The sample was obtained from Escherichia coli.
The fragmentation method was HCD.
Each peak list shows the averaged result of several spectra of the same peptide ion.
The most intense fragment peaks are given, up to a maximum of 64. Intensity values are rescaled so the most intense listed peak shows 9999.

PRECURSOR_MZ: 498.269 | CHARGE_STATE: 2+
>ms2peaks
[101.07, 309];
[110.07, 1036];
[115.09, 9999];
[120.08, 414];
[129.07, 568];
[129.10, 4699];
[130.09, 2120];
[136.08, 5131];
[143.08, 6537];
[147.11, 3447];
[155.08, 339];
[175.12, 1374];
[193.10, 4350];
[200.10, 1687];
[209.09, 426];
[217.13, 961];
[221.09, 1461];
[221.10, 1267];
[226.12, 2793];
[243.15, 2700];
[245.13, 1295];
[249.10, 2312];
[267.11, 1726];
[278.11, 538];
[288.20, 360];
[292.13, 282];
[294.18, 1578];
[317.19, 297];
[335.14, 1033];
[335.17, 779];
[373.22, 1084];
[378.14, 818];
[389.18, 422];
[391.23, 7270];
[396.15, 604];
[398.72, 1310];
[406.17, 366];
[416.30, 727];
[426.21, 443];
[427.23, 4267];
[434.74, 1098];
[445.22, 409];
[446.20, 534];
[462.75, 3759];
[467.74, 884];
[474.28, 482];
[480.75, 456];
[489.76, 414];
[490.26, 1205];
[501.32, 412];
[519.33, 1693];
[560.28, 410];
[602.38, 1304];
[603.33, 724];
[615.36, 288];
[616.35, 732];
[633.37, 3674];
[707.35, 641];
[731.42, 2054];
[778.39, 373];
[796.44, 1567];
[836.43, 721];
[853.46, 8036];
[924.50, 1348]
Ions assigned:
- 147.11: y1
- 294.18: y2
- 391.23: y3
- 519.33: y4
- 633.37: y5
- 317.19: y5²⁺
- 796.44: y6
- 398.72: y6²⁺
- 853.46: y7
- 427.23: y7²⁺
- 924.50: y8
- 462.75: y8²⁺
- 143.08: b2
- 200.10: b3
- 129.10: y1-H2O
- 130.09: y1-NH3
- 373.22: y3-H2O
- 501.32: y4-H2O
- 616.35: y5-NH3
- 836.43: y7-NH3
- 115.09: a2
- 489.76: prec-NH3²⁺
- 101.07: int(AG-CO)
- 129.07: int(AG)
- 193.10: int(GY-CO)
- 217.13: int(PF-CO)
- 221.09: int(GY)
- 243.15: int(NK)
- 245.13: int(PF)
- 278.11: int(YN)
- 292.13: int(AGY)
- 335.14: int(GYN)
- 406.17: int(AGYN)
- 120.08: imm F
- 136.08: imm Y
Shortlist:
1. AAGYNKPFK (0.99)
Mods: none
Monoisotopic mass: 994.5236 Da
Intensity explained: 77%
Cleavages seen: 8 of 8